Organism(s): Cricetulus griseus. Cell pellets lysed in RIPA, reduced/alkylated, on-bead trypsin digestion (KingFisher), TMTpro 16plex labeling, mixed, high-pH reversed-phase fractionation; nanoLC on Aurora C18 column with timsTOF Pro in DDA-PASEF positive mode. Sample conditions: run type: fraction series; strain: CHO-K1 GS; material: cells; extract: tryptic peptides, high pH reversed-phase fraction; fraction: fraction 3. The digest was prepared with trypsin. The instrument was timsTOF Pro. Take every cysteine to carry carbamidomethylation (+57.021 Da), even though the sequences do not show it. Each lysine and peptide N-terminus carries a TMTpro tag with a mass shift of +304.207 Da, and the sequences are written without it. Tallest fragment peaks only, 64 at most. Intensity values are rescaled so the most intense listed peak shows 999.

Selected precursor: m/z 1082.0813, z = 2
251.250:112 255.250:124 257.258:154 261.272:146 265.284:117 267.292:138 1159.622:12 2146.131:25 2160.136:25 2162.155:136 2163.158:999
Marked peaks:
- 2163.158: precursor+
Leading candidate: GGNTMTGDAIDYLVK
Match confidence: toss-up, 60%
Other possibilities: none
Measured neutral mass: 2162.148 Da